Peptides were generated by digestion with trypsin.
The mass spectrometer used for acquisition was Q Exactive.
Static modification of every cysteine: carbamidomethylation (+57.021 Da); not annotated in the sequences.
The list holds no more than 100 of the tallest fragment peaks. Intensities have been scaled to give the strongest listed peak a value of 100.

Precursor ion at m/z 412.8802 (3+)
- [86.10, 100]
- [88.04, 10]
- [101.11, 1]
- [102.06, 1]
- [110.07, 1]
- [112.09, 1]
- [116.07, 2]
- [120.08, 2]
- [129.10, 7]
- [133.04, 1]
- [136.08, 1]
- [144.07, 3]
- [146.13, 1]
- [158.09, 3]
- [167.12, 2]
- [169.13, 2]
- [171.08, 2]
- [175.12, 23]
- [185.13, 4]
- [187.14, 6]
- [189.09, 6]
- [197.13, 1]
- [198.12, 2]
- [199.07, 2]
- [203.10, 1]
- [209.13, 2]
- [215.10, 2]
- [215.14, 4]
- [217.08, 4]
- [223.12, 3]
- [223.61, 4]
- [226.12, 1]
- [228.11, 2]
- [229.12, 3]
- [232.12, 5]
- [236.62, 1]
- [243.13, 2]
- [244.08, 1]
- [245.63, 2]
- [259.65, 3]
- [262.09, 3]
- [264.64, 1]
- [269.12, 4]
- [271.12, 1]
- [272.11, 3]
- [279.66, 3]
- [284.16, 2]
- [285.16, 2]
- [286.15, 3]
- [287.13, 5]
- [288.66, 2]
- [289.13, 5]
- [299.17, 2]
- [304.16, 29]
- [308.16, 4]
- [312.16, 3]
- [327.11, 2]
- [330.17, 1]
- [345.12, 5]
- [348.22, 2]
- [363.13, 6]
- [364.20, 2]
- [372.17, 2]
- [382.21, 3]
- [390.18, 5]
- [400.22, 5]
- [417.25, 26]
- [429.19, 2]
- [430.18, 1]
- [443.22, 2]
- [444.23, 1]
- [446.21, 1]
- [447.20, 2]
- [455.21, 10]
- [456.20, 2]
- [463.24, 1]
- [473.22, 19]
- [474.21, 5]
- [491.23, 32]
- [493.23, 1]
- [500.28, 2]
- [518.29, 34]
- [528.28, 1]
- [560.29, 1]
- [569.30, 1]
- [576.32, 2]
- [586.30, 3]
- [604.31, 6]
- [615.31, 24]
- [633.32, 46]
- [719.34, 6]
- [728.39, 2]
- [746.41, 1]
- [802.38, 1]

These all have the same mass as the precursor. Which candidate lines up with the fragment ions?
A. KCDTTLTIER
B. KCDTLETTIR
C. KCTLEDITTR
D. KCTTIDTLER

D

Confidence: 99%
Explained peaks: 175.12 y_1; 304.16 y_2; 417.25 y_3; 209.13 y_3^2; 518.29 y_4; 259.65 y_4^2; 633.32 y_5; 746.41 y_6; 289.13 b_2; 390.18 b_3; 491.23 b_4; 604.31 b_5; 719.34 b_6; 158.09 y_1-17; 286.15 y_2-18; 287.13 y_2-17; 400.22 y_3-17; 500.28 y_4-18; 615.31 y_5-18; 308.16 y_5-18^2; 728.39 y_6-18; 271.12 b_2-18; 272.11 b_2-17; 372.17 b_3-18; 473.22 b_4-18; 586.30 b_5-18; 802.38 b_7-18; 101.11 a_1; 463.24 a_4; 576.32 a_5; 187.14 internal TI-28; 189.09 internal DT-28; 197.13 internal TI-18; 199.07 internal DT-18; 203.10 internal TT; 215.14 internal TI; 217.08 internal DT; 229.12 internal ID; 243.13 internal LE; 244.08 internal CT-18; 262.09 internal CT; 312.16 internal TID-18; 330.17 internal TID; 345.12 internal CTT-18; 363.13 internal CTT; 86.10 immonium L/I; 88.04 immonium D; 102.06 immonium E; 112.09 immonium R-17; 133.04 immonium C(cam)